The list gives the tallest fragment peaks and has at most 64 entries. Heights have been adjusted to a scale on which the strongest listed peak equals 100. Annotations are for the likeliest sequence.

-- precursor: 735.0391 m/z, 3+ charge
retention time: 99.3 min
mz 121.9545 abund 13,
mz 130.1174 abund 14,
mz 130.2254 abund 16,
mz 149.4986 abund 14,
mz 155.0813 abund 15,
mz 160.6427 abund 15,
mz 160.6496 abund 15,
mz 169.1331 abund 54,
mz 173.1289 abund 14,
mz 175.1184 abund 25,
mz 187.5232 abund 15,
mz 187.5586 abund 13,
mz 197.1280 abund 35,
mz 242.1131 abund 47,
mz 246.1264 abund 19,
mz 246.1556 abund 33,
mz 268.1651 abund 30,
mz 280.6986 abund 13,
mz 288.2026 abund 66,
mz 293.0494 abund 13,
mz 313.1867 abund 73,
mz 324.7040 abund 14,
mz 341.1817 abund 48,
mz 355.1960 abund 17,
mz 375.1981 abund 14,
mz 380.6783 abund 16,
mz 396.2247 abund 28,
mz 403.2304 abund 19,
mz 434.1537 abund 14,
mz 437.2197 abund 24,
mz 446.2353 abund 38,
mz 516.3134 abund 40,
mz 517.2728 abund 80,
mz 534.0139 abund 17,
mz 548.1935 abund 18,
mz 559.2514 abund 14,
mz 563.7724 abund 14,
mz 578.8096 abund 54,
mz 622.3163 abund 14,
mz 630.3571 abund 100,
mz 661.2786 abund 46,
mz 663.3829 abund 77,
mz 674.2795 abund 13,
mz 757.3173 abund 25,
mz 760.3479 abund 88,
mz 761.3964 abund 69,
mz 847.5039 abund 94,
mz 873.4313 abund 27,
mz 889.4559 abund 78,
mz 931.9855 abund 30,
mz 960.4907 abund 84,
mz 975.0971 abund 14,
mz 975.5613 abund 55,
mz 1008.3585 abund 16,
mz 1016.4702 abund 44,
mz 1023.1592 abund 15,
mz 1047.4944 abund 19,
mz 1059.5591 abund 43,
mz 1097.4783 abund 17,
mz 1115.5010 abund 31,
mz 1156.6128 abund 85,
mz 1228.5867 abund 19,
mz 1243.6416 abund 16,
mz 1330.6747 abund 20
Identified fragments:
* 175.1184 = y1 +R
* 246.1556 = y2 +A
* 375.1981 = y3 +E
* 446.2353 = y4 +A
* 517.2728 = y5 +A
* 630.3571 = y6 +L
* 761.3964 = y7 +M
* 889.4559 = y8 +Q
* 960.4907 = y9 +A
* 1059.5591 = y10 +V
* 1156.6128 = y11 +P
* 578.8096 = y11^2+
* 1330.6747 = y13 +SS
* 434.1537 = b3 +C[+57.0215]LC[+57.0215]
* 548.1935 = b4 +N
* 661.2786 = b5 +L
* 760.3479 = b6 +V
* 873.4313 = b7 +L
* 1047.4944 = b9 +SS
* 246.1264 = a2
* 169.1331 = PV-CO internal
* 197.1280 = PV internal
* 268.1651 = PVA internal
* 355.1960 = SPVA internal
* 396.2247 = PVAQ internal
Peptide call: C[+57.0215]LC[+57.0215]NLVLSSPVAQMLAAEAR [0.99]
Theoretical neutral mass: 2202.0959 Da; Mass error: -0.2 ppm; Share of listed intensity explained: 52%; Cleavages seen: 16 of 19; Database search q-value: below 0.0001; Species: Homo sapiens; Observed mass: 2202.095 Da; Order taken from the database: C1-C3

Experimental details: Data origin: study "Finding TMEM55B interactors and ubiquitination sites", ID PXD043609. Sample from Homo sapiens. Sample conditions: strain: U2OS; material: cells; genotype: overexpression of TMEM55B-GFP; extract: GFP immunoprecipitation, gel bands. The sample was digested using trypsin. MS/MS on Orbitrap Fusion Lumos, fragmentation by HCD.